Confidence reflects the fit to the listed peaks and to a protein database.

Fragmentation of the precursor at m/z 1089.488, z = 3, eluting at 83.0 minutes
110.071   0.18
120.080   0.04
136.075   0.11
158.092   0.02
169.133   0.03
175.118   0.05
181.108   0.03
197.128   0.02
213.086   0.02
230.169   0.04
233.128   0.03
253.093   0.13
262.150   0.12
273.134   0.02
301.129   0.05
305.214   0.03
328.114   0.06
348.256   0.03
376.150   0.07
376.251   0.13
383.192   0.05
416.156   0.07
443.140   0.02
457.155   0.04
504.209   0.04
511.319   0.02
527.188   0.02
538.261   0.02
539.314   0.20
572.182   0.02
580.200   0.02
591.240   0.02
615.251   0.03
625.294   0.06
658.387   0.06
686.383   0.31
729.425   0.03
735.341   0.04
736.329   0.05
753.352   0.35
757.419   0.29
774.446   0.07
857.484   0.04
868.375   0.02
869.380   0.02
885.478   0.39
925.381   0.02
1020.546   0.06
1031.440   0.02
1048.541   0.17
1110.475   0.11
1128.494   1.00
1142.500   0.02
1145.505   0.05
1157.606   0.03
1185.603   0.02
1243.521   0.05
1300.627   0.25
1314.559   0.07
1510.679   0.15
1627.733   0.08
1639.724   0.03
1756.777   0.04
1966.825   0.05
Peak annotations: 175.118 [y1 +R], 262.150 [y2 +S], 538.261 [y4 +FE], 625.294 [y5 +S], 753.352 [y6 +Q], 868.375 [y7 +D], 1031.440 [y8 +Y], 1128.494 [y9 +P], 1243.521 [y10 +D], 1314.559 [y11 +A], 1510.679 [y13 +PV], 1639.724 [y14 +E], 1966.825 [y17 +PDD], 376.251 [b1 +[TMTpro]-A], 539.314 [b2 +Y], 686.383 [b3 +F], 757.419 [b4 +A], 885.478 [b5 +Q], 1048.541 [b6 +Y], 1185.603 [b7 +H], 1300.627 [b8 +D], 1627.733 [b11 +PDD], 1756.777 [b12 +E], 158.092 [y1-NH3], 735.341 [y6-H2O], 736.329 [y6-NH3], 1110.475 [y9-H2O], 348.256 [a1], 511.319 [a2], 658.387 [a3], 729.425 [a4], 857.484 [a5], 1020.546 [a6], 1157.606 [a7], 169.133 [PV-CO internal], 197.128 [PV internal], 213.086 [DP internal], 253.093 [HD internal], 273.134 [YH-CO internal], 301.129 [YH internal], 328.114 [DPD internal], 376.150 [DPY internal], 383.192 [PVAD internal], 416.156 [YHD internal], 443.140 [DPDD internal], 457.155 [PDDE internal], 504.209 [PYDQ internal], 591.240 [PYDQS internal], 110.071 [immonium H], 120.080 [immonium F], 136.075 [immonium Y], 305.214 [intact tag]
Top hit: [TMTpro]-AYFAQYHDPDDEPVADPYDQSFESR 0.99
PTMs: a TMTpro tag on the N-terminus | Theoretical neutral mass: 3265.4437 Da | From protein: Mitogen-activated protein kinase 14 (Mapk14, P47811) | Location: 306-330 | Taxon: Mus musculus | Neutral mass: 3265.442 Da | Specificity: one end was not made by the enzyme

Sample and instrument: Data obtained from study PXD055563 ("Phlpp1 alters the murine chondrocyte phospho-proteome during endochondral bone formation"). The sample was taken from Mus musculus. The sample: material: chondrocytes; extract: total protein (unenriched); fraction: 04. Digest: trypsin. Instrument | Orbitrap Fusion Lumos.